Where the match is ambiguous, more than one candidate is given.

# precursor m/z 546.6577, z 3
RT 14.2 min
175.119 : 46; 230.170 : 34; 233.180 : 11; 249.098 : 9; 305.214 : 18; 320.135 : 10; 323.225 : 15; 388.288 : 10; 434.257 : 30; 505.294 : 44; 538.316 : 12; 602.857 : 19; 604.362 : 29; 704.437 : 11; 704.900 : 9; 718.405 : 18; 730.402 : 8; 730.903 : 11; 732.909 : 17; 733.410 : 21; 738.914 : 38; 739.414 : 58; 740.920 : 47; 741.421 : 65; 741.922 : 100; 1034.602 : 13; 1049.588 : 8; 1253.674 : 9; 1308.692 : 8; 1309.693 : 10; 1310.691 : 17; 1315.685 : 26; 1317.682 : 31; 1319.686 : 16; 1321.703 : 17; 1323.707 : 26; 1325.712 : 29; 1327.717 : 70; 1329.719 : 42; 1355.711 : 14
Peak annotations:
- y_1, 175.119
- intact tag, 305.214
- b_1, 434.257
- b_2, 505.294
- y_8²⁺, 602.857
- b_3, 604.362
- y_3-NH3, 704.437
- b_4, 718.405
- y_6, 1034.602
Possible peptides:
1. (tmtpro)-EAVNQANK(tmtpro)R - 99%
Modified residues: a TMTpro tag on the N-terminus and a TMTpro tag on K8
Formula: C57[13C]14H122N18[15N]4O21
Theoretical neutral mass: 1636.9506 Da
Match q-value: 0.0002
Protein: Glutamate receptor ionotropic, NMDA 1 (Grin1, P35439)
Residues: 44-52
Taxon: Rattus norvegicus
Neutral mass: 1636.951 Da
Order taken from the database: Q5-K8

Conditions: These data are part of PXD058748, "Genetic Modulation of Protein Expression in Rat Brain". The biological material was derived from Rattus norvegicus. Conditions of this sample: material: whole brain. The peptides come from proteins digested with trypsin. MS instrument: Orbitrap Fusion | fragmentation: HCD.